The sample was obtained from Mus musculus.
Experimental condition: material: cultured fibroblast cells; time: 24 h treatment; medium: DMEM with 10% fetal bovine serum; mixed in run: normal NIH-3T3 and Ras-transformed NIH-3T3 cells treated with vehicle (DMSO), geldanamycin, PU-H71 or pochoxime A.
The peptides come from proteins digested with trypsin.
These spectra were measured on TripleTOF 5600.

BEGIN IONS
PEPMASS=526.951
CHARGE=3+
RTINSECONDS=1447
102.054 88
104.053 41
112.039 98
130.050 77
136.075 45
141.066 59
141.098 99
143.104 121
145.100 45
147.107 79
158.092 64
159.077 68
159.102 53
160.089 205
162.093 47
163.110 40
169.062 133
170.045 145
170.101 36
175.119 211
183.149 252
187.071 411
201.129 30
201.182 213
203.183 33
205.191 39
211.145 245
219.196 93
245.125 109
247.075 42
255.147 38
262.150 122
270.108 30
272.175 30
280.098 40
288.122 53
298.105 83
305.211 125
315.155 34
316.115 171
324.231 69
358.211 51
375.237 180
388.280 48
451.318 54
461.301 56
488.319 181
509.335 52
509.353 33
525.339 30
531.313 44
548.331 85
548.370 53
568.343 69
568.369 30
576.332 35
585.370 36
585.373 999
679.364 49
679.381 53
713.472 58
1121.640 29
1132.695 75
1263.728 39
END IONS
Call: [+42.0106]-SGEMDK[+304.2054]PLISR (very high, 99%)
Modified residues: acetylation on the N-terminus and an iTRAQ 8-plex tag on K6 | Chemical formula: C60[13C]7H115N18[15N]O22S | Theoretical neutral mass: 1577.8390 Da | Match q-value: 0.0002 | Protein's organism: Mus musculus | Measured neutral mass: 1577.831 Da | Residues whose order the peaks leave open: none
Fragment matches:
175.119	y1
262.150	y2
375.237	y3
488.319	y4
585.373	y5
509.335	y6++
1132.695	y7
1263.728	y8
130.050	b1
187.071	b2
316.115	b3
158.092	y1-NH3
245.125	y2-NH3
358.211	y3-NH3
568.343	y5-NH3
169.062	b2-H2O
298.105	b3-H2O
102.054	a1
159.077	a2
288.122	a3
183.149	internal PL-CO
211.145	internal PL
247.075	internal MD
324.231	internal PLI
548.331	internal DK[+304.2054]
104.053	imm(M)
305.211	tag ion